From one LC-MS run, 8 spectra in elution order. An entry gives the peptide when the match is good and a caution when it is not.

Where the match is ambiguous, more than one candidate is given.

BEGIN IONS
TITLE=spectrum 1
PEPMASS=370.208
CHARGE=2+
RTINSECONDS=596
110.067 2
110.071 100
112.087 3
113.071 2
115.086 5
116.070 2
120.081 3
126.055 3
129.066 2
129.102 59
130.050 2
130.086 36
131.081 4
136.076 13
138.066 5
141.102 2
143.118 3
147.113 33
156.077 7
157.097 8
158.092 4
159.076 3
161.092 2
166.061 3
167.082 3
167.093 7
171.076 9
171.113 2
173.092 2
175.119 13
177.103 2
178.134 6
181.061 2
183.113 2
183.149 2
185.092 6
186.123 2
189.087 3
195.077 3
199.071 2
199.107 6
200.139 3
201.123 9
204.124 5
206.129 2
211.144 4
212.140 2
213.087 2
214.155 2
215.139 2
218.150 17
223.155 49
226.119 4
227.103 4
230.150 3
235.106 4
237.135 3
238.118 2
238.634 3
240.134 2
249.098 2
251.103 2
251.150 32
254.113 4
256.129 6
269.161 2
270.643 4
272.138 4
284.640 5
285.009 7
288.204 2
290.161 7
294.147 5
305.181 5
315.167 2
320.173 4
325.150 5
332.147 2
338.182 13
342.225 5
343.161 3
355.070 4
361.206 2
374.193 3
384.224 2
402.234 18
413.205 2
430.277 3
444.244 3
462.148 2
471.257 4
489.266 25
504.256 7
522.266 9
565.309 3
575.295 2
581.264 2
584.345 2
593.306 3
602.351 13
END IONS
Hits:
#1 HISPSAK (secure, 99%)
Interpreted peaks: imm(H) at 110.071, y1-H2O at 129.102, a2 at 223.155, y1-NH3 at 130.086, y1 at 147.113, b2 at 251.150, y5 at 489.266, y4 at 402.234, y2 at 218.150, b3 at 338.182, y6 at 602.351, y2-NH3 at 201.123, b5 at 522.266, internal SP-CO at 157.097, b5-H2O at 504.256, internal SP at 185.092, internal PSA at 256.129, y3 at 305.181, y5-H2O at 471.257, b3-H2O at 320.173, internal SA-CO at 131.081, internal SA at 159.076, b6 at 593.306, internal SP-H2O at 167.082, a6 at 565.309, y2-H2O at 200.139, internal SPSA at 343.161, y4-H2O at 384.224, internal PSA-H2O at 238.118, prec-H2O 2+ at 361.206, b6-H2O at 575.295, y6-H2O at 584.345

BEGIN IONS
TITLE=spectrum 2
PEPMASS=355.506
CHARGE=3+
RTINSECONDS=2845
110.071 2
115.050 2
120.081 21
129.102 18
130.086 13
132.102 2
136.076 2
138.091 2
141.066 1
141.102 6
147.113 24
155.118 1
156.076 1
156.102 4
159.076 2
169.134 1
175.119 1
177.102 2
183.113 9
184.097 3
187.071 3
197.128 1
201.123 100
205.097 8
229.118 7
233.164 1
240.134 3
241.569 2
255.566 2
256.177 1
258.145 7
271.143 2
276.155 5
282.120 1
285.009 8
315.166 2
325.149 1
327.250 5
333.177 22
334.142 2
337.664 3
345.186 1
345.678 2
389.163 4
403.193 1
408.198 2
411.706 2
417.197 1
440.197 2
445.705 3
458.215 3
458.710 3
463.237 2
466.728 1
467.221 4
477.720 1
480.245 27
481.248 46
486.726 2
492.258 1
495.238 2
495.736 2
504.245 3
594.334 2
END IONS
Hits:
#1 GGQDNVPVLK + a calcium ion in place of two protons (+37.947 Da) (site open) (outside chance, 30%)
#2 other (favoured, 70%)
Interpreted peaks: y1 at 147.113, y1-H2O at 129.102, y1-NH3 at 130.086, y8-NH3 2+ at 467.221, y9 2+ at 504.245, y9-NH3 2+ at 495.736, b2 at 115.050, y9-H2O 2+ at 495.238, y7 2+ at 411.706, y8-H2O 2+ at 466.728, y7-NH3 2+ at 403.193

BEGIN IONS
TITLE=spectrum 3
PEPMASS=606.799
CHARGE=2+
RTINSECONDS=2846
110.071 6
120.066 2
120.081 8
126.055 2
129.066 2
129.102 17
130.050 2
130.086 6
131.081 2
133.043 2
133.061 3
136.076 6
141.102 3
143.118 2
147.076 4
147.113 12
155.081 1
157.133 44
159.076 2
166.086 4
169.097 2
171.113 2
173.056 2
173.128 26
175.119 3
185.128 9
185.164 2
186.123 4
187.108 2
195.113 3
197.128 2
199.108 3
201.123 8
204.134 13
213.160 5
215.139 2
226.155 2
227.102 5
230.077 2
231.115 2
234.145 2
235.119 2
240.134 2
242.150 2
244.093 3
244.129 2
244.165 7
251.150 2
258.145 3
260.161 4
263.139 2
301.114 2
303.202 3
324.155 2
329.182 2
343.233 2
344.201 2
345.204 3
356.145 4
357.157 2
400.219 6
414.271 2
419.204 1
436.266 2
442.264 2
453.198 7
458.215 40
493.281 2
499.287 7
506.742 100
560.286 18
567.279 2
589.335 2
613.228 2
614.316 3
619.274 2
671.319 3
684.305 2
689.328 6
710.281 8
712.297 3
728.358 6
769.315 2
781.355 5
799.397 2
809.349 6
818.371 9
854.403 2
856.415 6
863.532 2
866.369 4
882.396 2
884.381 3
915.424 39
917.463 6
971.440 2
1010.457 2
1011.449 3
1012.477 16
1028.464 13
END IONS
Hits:
#1 SLPPEEPC[Carbamidomethyl]VGK (secure, 99%)
Interpreted peaks: y9 2+ at 506.742, y8 2+ at 458.215, y8 at 915.424, a2 at 173.128, y5 at 560.286, y1-H2O at 129.102, y9 at 1012.477, y2 at 204.134, y1 at 147.113, y7 at 818.371, internal PPEEPC[Carbamidomethyl] at 710.281, b2 at 201.123, internal PPEE at 453.198, y6 at 689.328, y1-NH3 at 130.086, internal PE at 227.102, y2-H2O at 186.123, internal PEE at 356.145, internal PE-CO at 199.108, internal PEEPC[Carbamidomethyl]V at 712.297, y6-H2O at 671.319, y3 at 303.202, internal PP at 195.113, internal PPE at 324.155, internal PC[Carbamidomethyl]V at 357.157, y2-NH3 at 187.108, internal PEEPC[Carbamidomethyl] at 613.228, imm(C(cam)) at 133.043

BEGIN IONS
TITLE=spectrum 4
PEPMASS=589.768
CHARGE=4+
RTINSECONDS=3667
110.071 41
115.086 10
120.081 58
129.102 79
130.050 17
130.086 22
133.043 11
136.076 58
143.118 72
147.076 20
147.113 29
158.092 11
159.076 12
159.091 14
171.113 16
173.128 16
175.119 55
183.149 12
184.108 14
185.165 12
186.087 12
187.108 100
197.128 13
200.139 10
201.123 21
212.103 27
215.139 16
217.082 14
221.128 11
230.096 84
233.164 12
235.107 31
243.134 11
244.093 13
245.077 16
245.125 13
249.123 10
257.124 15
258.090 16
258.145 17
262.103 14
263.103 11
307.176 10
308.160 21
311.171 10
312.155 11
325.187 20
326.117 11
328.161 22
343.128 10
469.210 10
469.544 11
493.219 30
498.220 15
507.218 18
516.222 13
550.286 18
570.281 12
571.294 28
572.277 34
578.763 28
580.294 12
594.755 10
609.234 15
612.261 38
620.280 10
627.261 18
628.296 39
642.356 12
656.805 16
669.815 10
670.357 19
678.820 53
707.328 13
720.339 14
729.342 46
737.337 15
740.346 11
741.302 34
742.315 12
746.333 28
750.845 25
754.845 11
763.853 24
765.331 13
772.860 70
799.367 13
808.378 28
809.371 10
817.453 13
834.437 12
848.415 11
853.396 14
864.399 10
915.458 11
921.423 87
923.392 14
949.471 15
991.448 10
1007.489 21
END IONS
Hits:
#1 NPLGDDEASTTVSKTETSQVAPA and a calcium ion in place of two protons (+37.947 Da), position not fixed by the fragments (probable, 90%)
Interpreted peaks: y2 at 187.108, y15 2+ at 772.860, y13 2+ at 678.820, y14 2+ at 729.342, y12 2+ at 628.296, b6 at 612.261, b7 at 741.302, y11 2+ at 578.763, y16 2+ at 808.378, b2 at 212.103, y15-H2O 2+ at 763.853, b3-NH3 at 308.160, b3 at 325.187, internal PLGDDE at 627.261, y3 at 258.145, internal PLGDD at 498.220, a2 at 184.108, y14-H2O 2+ at 720.339, y16-H2O 2+ at 799.367, b3-H2O at 307.176, y13-H2O 2+ at 669.815

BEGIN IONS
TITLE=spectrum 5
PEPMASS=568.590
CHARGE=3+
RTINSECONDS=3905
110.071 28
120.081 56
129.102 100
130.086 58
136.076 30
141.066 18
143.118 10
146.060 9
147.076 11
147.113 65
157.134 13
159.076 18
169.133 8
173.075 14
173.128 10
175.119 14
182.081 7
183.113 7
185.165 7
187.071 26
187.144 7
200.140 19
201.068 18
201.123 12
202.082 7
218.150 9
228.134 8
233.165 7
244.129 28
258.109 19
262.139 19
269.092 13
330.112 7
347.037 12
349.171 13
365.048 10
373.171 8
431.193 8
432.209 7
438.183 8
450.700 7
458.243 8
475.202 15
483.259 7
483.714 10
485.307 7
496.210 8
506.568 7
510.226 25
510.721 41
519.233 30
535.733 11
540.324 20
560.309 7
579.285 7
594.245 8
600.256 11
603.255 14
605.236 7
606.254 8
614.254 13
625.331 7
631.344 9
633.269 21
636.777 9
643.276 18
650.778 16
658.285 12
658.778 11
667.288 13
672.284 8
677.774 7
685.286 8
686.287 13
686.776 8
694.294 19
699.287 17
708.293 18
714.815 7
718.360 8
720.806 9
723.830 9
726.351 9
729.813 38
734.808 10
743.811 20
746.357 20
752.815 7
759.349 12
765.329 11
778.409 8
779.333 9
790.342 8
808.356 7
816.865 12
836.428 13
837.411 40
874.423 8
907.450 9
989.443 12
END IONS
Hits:
#1 ADALQAGASQFETSAAK + a calcium ion in place of two protons (+37.947 Da) (site open) (uncertain, 40%)
#2 other (uncertain, 60%)
Interpreted peaks: y1-H2O at 129.102, y1 at 147.113, y1-NH3 at 130.086, imm(F) at 120.081, b2 at 187.071, y2-H2O at 200.140, b3 at 258.109, a2 at 159.076, y12 2+ at 603.255, y13 2+ at 667.288, y16 2+ at 816.865, y15 2+ at 759.349, y13-H2O 2+ at 658.285, y2-NH3 at 201.123, y13-NH3 2+ at 658.778, y2 at 218.150, y14 2+ at 723.830, y15 3+ at 506.568, y16-NH3 2+ at 808.356

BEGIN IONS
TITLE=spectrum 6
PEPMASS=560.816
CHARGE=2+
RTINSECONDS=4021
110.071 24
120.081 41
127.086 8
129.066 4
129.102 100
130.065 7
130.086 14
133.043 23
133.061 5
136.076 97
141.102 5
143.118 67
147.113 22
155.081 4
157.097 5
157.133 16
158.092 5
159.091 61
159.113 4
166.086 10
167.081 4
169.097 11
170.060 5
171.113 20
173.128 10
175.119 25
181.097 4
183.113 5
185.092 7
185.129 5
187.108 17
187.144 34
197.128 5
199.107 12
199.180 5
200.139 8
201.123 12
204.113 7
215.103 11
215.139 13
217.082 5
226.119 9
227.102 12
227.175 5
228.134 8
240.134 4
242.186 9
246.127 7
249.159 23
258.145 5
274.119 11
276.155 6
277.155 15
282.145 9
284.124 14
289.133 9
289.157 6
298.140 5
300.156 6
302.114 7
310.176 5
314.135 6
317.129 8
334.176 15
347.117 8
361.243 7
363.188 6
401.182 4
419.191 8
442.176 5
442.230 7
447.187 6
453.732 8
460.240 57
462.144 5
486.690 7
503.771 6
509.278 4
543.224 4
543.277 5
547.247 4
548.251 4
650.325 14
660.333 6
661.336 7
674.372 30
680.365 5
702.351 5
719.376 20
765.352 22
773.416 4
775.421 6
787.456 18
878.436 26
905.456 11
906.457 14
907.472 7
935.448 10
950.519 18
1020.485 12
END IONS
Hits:
#1 AVYLITPSEK (secure, 99%)
Interpreted peaks: y1-H2O at 129.102, imm(Y) at 136.076, a2 at 143.118, y4 at 460.240, y6 at 674.372, y1 at 147.113, b2 at 171.113, y7 at 787.456, y8 at 950.519, b3 at 334.176, y1-NH3 at 130.086, y4-H2O at 442.230, internal PSE at 314.135, y2 at 276.155, y3 at 363.188, y5-H2O at 543.277, y2-H2O at 258.145

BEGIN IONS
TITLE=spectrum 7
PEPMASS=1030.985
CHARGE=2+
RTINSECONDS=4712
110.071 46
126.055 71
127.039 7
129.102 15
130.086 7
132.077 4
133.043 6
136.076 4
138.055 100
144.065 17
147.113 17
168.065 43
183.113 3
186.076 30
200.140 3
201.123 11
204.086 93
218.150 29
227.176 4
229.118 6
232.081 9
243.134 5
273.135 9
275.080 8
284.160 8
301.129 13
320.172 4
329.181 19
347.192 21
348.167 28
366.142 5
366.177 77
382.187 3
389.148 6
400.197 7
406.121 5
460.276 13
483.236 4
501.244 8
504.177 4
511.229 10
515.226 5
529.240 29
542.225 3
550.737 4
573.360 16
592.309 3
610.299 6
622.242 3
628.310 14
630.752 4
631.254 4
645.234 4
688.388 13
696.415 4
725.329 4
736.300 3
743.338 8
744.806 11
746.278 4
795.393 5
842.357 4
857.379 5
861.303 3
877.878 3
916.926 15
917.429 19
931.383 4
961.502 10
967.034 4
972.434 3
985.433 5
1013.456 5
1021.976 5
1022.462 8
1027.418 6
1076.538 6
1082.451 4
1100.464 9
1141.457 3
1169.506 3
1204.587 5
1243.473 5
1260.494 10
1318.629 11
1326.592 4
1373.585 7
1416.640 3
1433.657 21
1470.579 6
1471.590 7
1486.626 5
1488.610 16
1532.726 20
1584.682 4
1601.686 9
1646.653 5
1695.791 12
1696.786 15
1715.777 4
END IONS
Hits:
#1 EVHYVDNQDC[Carbamidomethyl]IDLIEAK (secure, 99%)
Interpreted peaks: b3 at 366.177, imm(H) at 110.071, b4 at 529.240, y2 at 218.150, b3-H2O at 348.167, y12 at 1433.657, y3 at 347.192, y13 at 1532.726, y15 2+ M+1 at 917.429, y3-H2O at 329.181, y1 at 147.113, b12 at 1488.610, y5 at 573.360, y1-H2O at 129.102, y14 M+1 at 1696.786, y15 2+ at 916.926, b5 at 628.310, y4 at 460.276, y6 at 688.388, internal HY at 301.129, y14 at 1695.791, b12 2+ at 744.806, a2 at 201.123, y11 at 1318.629, b10 at 1260.494, b4-H2O at 511.229, y8 at 961.502, internal HY-CO at 273.135, b13 at 1601.686, b9 at 1100.464, prec-NH3 2+ at 1022.462, b6 at 743.338, a4 at 501.244, y1-NH3 at 130.086, b11 at 1373.585, b12-NH3 at 1471.590, internal VHY at 400.197, y9 at 1076.538, b5-H2O at 610.299, imm(C(cam)) at 133.043, internal DC[Carbamidomethyl]I at 389.148, b2 at 229.118, b7 at 857.379, b8 at 985.433, b10-NH3 at 1243.473, internal HYVD at 515.226, prec-H2O 2+ at 1021.976, y10 at 1204.587, internal IE at 243.134, b6-H2O at 725.329, b9-H2O at 1082.451, b10 2+ M+1 at 631.254, b10 2+ at 630.752, internal DC[Carbamidomethyl]ID at 504.177, imm(Y) at 136.076, internal LI at 227.176, b9 2+ at 550.737, y12-NH3 at 1416.640, b10-NH3 2+ at 622.242, b12-NH3 2+ at 736.300, b9-NH3 2+ at 542.225, y2-H2O at 200.140

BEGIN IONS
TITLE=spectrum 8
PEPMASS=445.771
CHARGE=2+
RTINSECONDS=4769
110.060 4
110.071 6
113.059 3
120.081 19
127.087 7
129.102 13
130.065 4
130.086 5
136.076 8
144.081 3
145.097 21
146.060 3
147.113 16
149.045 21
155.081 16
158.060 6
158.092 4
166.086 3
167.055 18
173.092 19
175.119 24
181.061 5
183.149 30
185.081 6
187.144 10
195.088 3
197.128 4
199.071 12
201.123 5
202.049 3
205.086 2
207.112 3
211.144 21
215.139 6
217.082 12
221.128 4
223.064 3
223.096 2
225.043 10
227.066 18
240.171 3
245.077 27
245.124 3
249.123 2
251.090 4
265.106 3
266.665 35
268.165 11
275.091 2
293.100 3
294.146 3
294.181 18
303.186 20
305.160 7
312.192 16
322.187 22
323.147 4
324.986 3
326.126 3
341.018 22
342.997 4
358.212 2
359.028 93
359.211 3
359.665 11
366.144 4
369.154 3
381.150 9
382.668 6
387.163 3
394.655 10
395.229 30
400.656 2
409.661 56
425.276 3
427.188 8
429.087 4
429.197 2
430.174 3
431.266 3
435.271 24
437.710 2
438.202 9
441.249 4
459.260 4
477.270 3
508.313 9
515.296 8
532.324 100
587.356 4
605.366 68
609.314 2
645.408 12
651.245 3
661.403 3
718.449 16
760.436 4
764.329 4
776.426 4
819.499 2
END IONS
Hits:
#1 ATLPITFK (secure, 99%)
Interpreted peaks: y5 at 605.366, y3 at 395.229, a2 at 145.097, y5 2+ at 303.186, b2 at 173.092, imm(F) at 120.081, y2 at 294.181, y1 at 147.113, b2-H2O at 155.081, y6 at 718.449, internal TLP at 312.192, y1-H2O at 129.102, b3-H2O at 268.165, y4 at 508.313, y1-NH3 at 130.086, y5-H2O at 587.356, internal PITF at 459.260, internal TLPI at 425.276, y7 at 819.499

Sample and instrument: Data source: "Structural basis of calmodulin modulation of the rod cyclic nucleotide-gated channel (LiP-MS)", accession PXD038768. The sample was taken from Bos taurus. Limited proteolysis coupled to mass spectrometry (LiP-MS) was used to map structural changes in the rod cyclic nucleotide-gated channel when it binds calmodulin, directly in native bovine rod outer segment membranes. Membrane suspensions were incubated with increasing amounts of calmodulin (0-3 ug) and briefly digested with proteinase K (LiP), or mock-treated with water as trypsin-only controls, in quadruplicates. Sample conditions: material: rod outer segment membranes. Digested with trypsin. Note that the data were acquired on Orbitrap Exploris 480 with HCD fragmentation.